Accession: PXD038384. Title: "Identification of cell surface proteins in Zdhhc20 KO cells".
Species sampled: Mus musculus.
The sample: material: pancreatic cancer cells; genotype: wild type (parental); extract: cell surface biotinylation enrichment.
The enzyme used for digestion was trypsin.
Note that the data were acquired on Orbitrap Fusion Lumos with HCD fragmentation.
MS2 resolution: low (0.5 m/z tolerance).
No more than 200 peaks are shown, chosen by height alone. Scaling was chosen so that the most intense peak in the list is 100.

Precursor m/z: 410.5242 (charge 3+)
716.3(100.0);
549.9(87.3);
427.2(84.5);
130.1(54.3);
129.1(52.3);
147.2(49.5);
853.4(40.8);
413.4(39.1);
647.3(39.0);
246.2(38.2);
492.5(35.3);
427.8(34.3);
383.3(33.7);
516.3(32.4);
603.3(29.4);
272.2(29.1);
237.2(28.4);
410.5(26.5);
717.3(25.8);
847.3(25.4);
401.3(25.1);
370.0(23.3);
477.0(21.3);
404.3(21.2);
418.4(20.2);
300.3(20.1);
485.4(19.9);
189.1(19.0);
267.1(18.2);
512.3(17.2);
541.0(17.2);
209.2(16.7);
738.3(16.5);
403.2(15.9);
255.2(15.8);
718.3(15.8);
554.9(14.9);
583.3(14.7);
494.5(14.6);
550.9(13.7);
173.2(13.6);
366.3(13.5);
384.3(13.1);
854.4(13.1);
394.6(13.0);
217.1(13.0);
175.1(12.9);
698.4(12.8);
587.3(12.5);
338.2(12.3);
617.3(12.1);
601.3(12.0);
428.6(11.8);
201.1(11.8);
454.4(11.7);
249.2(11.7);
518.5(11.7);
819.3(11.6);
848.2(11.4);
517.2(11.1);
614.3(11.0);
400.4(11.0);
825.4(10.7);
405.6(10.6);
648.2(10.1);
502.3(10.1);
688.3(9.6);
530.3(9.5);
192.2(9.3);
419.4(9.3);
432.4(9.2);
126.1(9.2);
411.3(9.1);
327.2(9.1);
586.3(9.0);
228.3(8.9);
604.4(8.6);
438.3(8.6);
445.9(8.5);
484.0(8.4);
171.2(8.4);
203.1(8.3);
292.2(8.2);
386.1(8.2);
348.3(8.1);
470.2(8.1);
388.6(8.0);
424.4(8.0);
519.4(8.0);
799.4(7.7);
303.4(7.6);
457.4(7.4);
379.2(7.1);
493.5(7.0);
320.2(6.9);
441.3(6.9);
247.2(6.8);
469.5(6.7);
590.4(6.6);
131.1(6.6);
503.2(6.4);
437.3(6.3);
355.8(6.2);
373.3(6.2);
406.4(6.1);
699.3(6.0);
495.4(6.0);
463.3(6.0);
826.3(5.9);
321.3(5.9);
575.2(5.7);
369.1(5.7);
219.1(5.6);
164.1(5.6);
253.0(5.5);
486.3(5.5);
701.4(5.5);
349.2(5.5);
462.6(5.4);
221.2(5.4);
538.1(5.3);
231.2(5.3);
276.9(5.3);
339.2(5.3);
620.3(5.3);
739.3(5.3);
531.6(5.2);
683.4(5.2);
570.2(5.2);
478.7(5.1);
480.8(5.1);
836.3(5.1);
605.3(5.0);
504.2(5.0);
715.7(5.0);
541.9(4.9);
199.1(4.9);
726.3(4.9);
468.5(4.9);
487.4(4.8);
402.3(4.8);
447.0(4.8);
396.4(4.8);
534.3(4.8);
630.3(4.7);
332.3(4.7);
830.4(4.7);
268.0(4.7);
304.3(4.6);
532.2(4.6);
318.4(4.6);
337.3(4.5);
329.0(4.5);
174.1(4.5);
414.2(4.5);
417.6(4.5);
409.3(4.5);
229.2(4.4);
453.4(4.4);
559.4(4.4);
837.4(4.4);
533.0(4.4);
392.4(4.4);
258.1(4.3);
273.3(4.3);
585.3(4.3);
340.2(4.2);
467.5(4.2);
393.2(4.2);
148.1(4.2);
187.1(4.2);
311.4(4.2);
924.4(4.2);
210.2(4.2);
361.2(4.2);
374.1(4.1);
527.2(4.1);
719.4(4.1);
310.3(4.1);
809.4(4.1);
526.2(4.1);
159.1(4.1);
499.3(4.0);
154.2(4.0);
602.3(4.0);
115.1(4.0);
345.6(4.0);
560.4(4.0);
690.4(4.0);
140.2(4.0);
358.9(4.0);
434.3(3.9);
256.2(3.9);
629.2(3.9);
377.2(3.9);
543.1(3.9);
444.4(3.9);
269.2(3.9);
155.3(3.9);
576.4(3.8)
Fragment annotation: 147.2 = y1; 246.2 = y2; 383.3 = y3; 512.3 = y4; 583.3 = y5; 292.2 = y5^2+; 698.4 = y6; 549.9 = y9^2+; 403.2 = b3; 647.3 = b5; 847.3 = b7; 424.4 = b7^2+; 129.1 = y1-H2O; 130.1 = y1-NH3; 366.3 = y3-NH3; 219.1 = a2; 492.5 = y8^2+ or b8^2+; 648.2 = b5 isotope; 699.3 = y6 isotope; 848.2 = b7 isotope
Proposed peptides:
- MDREDAEHVK: 99%
PTMs: none
Theoretical neutral mass: 1228.5506 Da
Explained intensity: 23%
Protein match: Cadherin-1 (Cdh1, P09803)
Species: Mus musculus
Specificity: one end was not made by the enzyme
Residues whose order the peaks leave open: D2-R3